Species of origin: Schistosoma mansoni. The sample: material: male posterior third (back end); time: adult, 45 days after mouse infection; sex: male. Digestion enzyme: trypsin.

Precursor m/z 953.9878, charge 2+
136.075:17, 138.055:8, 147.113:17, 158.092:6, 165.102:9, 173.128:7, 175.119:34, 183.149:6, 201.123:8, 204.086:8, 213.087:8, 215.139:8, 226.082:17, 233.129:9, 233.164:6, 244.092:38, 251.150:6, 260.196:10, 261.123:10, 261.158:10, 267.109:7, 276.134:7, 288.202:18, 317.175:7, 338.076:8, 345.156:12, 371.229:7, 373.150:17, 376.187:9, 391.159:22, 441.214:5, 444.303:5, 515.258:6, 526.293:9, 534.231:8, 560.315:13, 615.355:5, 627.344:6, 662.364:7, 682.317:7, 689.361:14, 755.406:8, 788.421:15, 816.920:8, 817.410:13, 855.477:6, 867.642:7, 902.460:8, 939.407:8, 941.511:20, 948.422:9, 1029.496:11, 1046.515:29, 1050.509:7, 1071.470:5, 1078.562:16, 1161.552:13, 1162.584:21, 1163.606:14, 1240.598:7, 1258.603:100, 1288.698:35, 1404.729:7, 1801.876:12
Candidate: ENFLDPLHSVQTHELK
Reliability: 99%
Calculated monoisotopic mass: 1905.9585 Da; Precursor mass error: +1.3 ppm; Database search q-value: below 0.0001; Precursor neutral mass: 1905.961 Da
Identified fragments:
136.075:17 (?), 138.055:8 (?), 147.113:17 (y1), 158.092:6 (?), 165.102:9 (?), 173.128:7 (?), 175.119:34 (?), 183.149:6 (?), 201.123:8 (?), 204.086:8 (?), 213.087:8 (?), 215.139:8 (?), 226.082:17 (b2-H2O), 233.129:9 (?), 233.164:6 (?), 244.092:38 (b2), 251.150:6 (?), 260.196:10 (y2), 261.123:10 (?), 261.158:10 (?), 267.109:7 (?), 276.134:7 (?), 288.202:18 (?), 317.175:7 (?), 338.076:8 (?), 345.156:12 (?), 371.229:7 (y3-H2O), 373.150:17 (b3-H2O), 376.187:9 (internal FLD), 391.159:22 (b3), 441.214:5 (?), 444.303:5 (?), 515.258:6 (?), 526.293:9 (y4), 534.231:8 (?), 560.315:13 (?), 615.355:5 (?), 627.344:6 (y5), 662.364:7 (internal PLHSVQ), 682.317:7 (?), 689.361:14 (?), 755.406:8 (y6), 788.421:15 (?), 816.920:8 (?), 817.410:13 (?), 855.477:6 (?), 867.642:7 (?), 902.460:8 (?), 939.407:8 (?), 941.511:20 (y8), 948.422:9 (?), 1029.496:11 (?), 1046.515:29 (?), 1050.509:7 (?), 1071.470:5 (?), 1078.562:16 (y9), 1161.552:13 (?), 1162.584:21 (?), 1163.606:14 (?), 1240.598:7 (?), 1258.603:100 (?), 1288.698:35 (y11), 1404.729:7 (?), 1801.876:12 (?)